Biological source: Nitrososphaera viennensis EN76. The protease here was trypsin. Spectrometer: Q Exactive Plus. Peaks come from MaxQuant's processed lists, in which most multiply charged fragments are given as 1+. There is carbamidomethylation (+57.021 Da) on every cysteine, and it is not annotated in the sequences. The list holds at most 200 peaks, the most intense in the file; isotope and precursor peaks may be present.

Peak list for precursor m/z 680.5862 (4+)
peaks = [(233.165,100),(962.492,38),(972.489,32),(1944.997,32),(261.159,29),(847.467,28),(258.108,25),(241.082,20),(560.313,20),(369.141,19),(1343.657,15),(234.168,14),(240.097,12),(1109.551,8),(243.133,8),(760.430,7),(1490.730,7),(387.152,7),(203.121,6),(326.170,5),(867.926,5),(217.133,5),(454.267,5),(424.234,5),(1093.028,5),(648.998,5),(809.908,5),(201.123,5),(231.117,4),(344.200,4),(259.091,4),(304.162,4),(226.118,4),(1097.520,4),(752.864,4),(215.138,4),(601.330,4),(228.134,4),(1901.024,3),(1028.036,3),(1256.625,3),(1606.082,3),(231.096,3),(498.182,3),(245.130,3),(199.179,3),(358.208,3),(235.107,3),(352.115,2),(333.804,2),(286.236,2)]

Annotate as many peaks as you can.
233.165,a2
962.492,y8
972.489,y16++
261.159,b2
847.467,y7
258.108,internal EQ
241.082,internal EE-H2O
560.313,y4
369.141,internal EEQ-H2O
1343.657,y11
234.168,a2 M+1
240.097,internal EQ-H2O
1109.551,y9
243.133,internal LE
760.430,y6
1490.730,y12
387.152,internal EEQ
326.170,internal PID
454.267,internal PIDK
424.234,y7++
809.908,y13++
201.123,internal SL
259.091,internal EE
304.162,y2
215.138,internal LE-CO
601.330,internal PIDKF
1256.625,y10
231.096,internal EE-CO
235.107,internal FS

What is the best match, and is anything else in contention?
FLEEQEPIDKFSFFDSSLQKER
Posterior probability: 0.99
Other candidates: none

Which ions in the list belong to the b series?
b2.

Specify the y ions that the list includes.
y2, y4, y6, y7, y8, y9, y10, y11, y12, y13 and y16.